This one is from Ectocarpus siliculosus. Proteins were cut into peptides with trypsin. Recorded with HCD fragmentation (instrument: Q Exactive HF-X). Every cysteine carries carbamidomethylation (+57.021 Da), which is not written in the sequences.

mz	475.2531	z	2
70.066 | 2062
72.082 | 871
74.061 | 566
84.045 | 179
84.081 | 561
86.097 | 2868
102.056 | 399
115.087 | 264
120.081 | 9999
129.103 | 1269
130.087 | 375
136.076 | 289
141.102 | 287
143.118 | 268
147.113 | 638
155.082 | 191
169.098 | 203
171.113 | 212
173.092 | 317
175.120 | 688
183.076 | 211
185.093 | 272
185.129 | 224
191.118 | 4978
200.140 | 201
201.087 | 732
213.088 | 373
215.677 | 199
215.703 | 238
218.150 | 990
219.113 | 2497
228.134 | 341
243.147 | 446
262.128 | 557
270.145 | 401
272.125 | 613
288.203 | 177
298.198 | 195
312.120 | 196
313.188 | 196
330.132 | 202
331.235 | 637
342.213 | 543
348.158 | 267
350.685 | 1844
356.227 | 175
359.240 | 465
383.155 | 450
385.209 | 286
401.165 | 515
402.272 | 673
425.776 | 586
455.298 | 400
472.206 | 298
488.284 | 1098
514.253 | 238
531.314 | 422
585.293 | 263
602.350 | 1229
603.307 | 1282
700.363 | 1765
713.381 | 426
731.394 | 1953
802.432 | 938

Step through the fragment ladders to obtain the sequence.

Charge 2+ and m/z 475.2531 put the neutral mass of the precursor at 948.492 Da.

y ladder, starting at 19.018 for water plus a proton, read from the C-terminus:
y1 147.113: +128.095 = K
y2 218.150: +71.037 = A
y3 331.235: +113.085 = L/I
y4 402.272: +71.037 = A
y5 531.314: +129.042 = E
y6 602.350: +71.036 = A
y7 731.394: +129.044 = E
y8 802.432: +71.038 = A
Delta mass, final y ion to intact peptide (MH+): 147.07 = F

Reading from the N-terminal end, the b series starts at a proton (1.007):
b2 219.113: +218.106 = possibly A + F
b3 348.158: +129.045 = E

Matched peptide: FAEAEALAK. Calculated mass: 948.492 Da. Note that the steps do not separate L from I.

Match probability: 0.99
Identified fragments: 147.113 = y1; 218.150 = y2; 331.235 = y3; 402.272 = y4; 531.314 = y5; 602.350 = y6; 731.394 = y7; 802.432 = y8; 219.113 = b2; 348.158 = b3; 129.103 = y1-H2O; 130.087 = y1-NH3; 200.140 = y2-H2O; 713.381 = y7-H2O; 191.118 = a2; 173.092 = AE-CO internal; 183.076 = AE-H2O internal; 185.129 = AL internal; 201.087 = AE internal; 272.125 = AEA internal; 312.120 = EAE-H2O internal; 330.132 = EAE internal; 385.209 = AEAL internal; 401.165 = AEAE internal; 84.045 = immonium E-H2O; 84.081 = immonium K-NH3; 86.097 = immonium L/I; 102.056 = immonium E; 120.081 = immonium F